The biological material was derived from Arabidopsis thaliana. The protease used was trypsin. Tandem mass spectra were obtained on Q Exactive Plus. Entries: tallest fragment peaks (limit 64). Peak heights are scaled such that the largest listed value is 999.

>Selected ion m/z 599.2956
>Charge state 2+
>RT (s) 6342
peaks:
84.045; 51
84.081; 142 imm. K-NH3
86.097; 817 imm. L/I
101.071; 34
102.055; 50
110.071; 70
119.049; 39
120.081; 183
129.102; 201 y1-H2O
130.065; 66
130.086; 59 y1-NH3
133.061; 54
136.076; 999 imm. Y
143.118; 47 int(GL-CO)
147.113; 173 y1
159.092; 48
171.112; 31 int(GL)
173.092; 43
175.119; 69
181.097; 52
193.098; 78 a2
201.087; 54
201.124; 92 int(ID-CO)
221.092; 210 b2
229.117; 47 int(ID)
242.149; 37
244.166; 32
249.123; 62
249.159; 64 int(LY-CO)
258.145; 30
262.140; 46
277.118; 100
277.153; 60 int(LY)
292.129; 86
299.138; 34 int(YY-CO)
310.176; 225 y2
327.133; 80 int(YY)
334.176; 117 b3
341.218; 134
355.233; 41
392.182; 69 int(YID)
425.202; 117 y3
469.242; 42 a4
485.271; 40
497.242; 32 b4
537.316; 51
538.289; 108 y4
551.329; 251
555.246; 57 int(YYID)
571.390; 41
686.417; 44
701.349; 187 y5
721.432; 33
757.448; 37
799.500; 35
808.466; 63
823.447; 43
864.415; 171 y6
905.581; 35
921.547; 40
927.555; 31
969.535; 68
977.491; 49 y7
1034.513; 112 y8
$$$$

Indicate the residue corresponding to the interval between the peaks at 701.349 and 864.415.
The spacing of 163.066 matches tyrosine (Y), whose residue mass is 163.063.

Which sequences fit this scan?
YGLYYIDYK
Probability correct: 99%

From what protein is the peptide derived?
Beta-glucosidase 26, peroxisomal (BGLU26, O64883), residues 466 to 474 (not unique: other genes encoding it, 2).